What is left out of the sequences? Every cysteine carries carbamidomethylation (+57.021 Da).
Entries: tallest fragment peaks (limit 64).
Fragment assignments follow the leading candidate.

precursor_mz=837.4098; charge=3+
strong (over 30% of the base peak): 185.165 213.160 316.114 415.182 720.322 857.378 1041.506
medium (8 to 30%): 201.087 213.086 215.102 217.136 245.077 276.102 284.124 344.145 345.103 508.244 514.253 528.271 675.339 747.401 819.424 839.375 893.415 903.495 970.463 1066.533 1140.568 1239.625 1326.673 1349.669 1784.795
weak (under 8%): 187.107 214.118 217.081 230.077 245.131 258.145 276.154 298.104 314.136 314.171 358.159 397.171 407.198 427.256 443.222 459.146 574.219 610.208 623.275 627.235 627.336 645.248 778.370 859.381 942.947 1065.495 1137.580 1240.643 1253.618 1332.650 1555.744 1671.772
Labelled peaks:
mz,ion
276.15,y2
407.20,y3
508.24,y4
623.28,y5
720.32,y6
857.38,y7
970.46,y8
1041.51,y9
1140.57,y10
1239.63,y11
1326.67,y12
1555.74,y14
778.37,y14^2
1784.80,y16
213.16,b2
427.26,b4
627.34,b6
258.15,y2-H2O
839.38,y7-H2O
185.17,a2
187.11,SV internal
201.09,EA internal
213.09,PD internal
214.12,VN internal
215.10,VD internal
217.08,DT internal
230.08,ND internal
245.08,DE internal
298.10,DEA-H2O internal
314.14,PDT internal
314.17,VVD internal
316.11,DEA internal
344.15,VDE internal
345.10,NDD internal
415.18,VDEA internal
459.15,NDDN internal
574.22,PDTME internal
Leading candidate: LVVDEAVNDDNSVVALHPDTMEK - 99%
Modified residues: none
Molecular formula: C106H172N28O40S
Monoisotopic mass: 2509.2006 Da
Explained intensity: 78%
Backbone bonds with an ion: 16 of 22
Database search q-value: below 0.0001
Neutral mass: 2509.208 Da

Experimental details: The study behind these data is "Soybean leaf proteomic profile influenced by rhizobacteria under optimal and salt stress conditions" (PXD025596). The sample was obtained from Glycine max. Sample conditions: material: leaf; setting: growth chamber, vermiculite; time: 28 days after planting. The peptides result from digestion with trypsin. Instrument used: Q Exactive HF.